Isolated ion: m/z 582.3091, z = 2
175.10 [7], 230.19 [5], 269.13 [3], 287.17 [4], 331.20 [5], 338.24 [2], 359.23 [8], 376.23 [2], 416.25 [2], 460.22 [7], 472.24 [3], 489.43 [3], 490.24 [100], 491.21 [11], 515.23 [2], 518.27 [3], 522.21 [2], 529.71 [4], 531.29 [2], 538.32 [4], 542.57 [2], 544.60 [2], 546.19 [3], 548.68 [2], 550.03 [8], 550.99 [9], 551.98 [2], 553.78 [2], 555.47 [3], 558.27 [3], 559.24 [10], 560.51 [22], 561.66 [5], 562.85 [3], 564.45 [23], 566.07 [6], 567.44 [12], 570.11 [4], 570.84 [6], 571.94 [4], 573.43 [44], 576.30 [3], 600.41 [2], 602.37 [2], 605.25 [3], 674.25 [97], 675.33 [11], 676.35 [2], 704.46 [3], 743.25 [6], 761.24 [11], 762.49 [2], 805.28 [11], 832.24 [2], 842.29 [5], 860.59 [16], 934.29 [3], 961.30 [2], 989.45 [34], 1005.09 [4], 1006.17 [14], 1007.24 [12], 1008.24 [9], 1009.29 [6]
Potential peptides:
- [TMT6plex]-ETVDSVER, 99%
Calculated monoisotopic mass: 1162.6033 Da
Precursor error: +0.3 ppm
Matched intensity: 65%
Bond coverage: 7 of 7
Protein's organism: Homo sapiens
Fragment annotation:
mz,ion
175.10,y1
287.17,y2-NH3
331.20,a1
359.23,b1
460.22,b2
472.24,y4-H2O
490.24,y4
491.21,y4 13C
531.29,a3
559.24,b3
573.43,precursor-H2O²⁺
605.25,y5
674.25,b4
675.33,b4 13C
704.46,y6
743.25,b5-H2O
761.24,b5
805.28,y7
842.29,b6-H2O
860.59,b6
989.45,b7

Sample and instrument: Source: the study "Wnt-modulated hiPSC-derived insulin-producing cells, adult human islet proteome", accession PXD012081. Organism of origin: Homo sapiens. Experimental condition: run type: fraction series; material: hiPSC-derived pancreatic endocrine cells and adult pancreatic islets (mixed in TMT pool); extract: basic pH reversed-phase peptide fraction. Cleaved with trypsin. Fragmentation by CID; spectra measured on Orbitrap Fusion. Fragment m/z values are accurate only to about 0.5.